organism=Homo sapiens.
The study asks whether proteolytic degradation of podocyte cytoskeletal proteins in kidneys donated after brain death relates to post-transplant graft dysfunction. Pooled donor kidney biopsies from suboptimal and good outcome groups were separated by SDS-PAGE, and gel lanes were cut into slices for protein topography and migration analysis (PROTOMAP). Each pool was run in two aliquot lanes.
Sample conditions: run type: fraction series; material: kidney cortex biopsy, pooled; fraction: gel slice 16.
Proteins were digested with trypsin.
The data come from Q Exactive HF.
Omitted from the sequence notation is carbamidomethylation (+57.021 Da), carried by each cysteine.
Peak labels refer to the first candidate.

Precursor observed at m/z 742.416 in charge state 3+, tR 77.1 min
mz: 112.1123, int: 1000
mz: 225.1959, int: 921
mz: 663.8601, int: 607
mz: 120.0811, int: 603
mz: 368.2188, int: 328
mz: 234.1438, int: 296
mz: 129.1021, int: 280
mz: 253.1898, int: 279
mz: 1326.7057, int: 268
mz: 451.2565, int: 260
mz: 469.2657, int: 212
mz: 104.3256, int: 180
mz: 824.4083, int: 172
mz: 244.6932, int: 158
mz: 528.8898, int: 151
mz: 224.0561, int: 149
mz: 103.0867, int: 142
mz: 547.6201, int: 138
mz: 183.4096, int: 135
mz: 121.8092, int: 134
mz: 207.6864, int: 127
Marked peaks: y2 +SK at 234.1438; y12 at 1326.7057; y12^2+ at 663.8601; b2 +(+26)-IL at 253.1898; b3 +D at 368.2188; b4 +T at 469.2657; y1-H2O at 129.1021; b4-H2O at 451.2565; a1 at 112.1123; a2 at 225.1959; imm. F at 120.0811
Call: (+26)-ILDTFLGLPQYHGLQVAVSK
Chance of being right: 40%
Other possibilities: something else (60%)